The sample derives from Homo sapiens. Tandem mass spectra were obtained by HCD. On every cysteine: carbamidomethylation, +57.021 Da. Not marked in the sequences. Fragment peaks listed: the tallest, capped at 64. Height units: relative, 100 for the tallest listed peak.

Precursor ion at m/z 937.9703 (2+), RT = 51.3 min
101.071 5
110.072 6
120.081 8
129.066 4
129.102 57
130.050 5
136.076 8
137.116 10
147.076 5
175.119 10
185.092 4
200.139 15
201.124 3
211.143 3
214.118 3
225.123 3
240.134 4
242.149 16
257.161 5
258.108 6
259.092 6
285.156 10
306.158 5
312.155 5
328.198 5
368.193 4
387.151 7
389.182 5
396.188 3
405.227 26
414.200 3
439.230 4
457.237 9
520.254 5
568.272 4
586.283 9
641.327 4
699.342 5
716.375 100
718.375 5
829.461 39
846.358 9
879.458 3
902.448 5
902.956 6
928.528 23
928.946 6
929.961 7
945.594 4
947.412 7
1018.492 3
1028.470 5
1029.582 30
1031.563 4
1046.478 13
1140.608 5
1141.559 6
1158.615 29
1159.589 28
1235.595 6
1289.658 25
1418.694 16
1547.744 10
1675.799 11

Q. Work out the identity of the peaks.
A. y(1) +R = 175.119 | y(2) +M = 306.158 | y(3) +V = 405.227 | y(4) +D = 520.254 | y(6) +PV = 716.375 | y(7) +I = 829.461 | y(8) +V = 928.528 | y(9) +T = 1029.582 | y(10) +E = 1158.615 | y(11) +M = 1289.658 | y(12) +E = 1418.694 | y(13) +E = 1547.744 | y(15) +GA = 1675.799 | y(16)++ +K = 902.448 | b(2) +AK = 200.139 | b(3) +G = 257.161 | b(4) +A = 328.198 | b(5) +E = 457.237 | b(6) +E = 586.283 | b(8) +ME = 846.358 | b(9) +T = 947.412 | b(10) +V = 1046.478 | y(6)-NH3 = 699.342 | y(10)-H2O = 1140.608 | b(3)-NH3 = 240.134 | b(5)-H2O = 439.230 | b(6)-H2O = 568.272 | b(10)-H2O = 1028.470 | b(11)-H2O = 1141.559 | a(10) = 1018.492 | int. GA-CO = 101.071 | int. GA = 129.066 | int. TV = 201.124 | int. IP = 211.143 | int. GAE = 258.108 | int. EE = 259.092 | int. PVD = 312.155 | int. GAEE = 387.151 | y(16)++ isotope = 902.956

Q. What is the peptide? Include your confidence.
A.
1) AKGAEEMETVIPVDVMR (0.99)